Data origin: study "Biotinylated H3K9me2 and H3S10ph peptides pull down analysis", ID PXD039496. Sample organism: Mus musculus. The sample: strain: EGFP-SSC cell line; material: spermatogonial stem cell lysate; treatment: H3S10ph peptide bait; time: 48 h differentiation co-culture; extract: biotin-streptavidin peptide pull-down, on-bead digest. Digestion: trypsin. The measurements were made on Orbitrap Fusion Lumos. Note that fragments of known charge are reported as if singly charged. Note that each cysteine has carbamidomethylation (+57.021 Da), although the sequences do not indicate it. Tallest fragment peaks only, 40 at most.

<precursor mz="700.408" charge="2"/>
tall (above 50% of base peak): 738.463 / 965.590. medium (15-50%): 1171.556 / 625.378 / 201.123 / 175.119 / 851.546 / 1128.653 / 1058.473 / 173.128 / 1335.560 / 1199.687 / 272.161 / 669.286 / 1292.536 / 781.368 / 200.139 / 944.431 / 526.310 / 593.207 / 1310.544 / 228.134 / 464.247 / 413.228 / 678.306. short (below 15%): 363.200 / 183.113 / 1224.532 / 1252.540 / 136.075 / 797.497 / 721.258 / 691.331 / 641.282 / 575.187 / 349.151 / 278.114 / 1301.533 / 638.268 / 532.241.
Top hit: SLAYNIIVLTHR (secure)
Monoisotopic mass: 1398.7983 Da; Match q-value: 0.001; From protein: 2'-5'-oligoadenylate synthase-like protein 2 (Oasl2, Q9Z2F2); Protein positions: 118-129; Protein's organism: Mus musculus; Precursor neutral mass: 1398.801 Da
Labelled peaks:
* 136.075 = immonium Y
* 173.128 = a2
* 175.119 = y1
* 183.113 = b2-H2O
* 200.139 = internal NI-CO
* 201.123 = b2
* 228.134 = internal NI
* 272.161 = b3
* 278.114 = internal YN
* 349.151 = internal AYN
* 413.228 = y3
* 526.310 = y4
* 532.241 = b5-NH3
* 625.378 = y5
* 738.463 = y6
* 851.546 = y7
* 965.590 = y8
* 1128.653 = y9
* 1199.687 = y10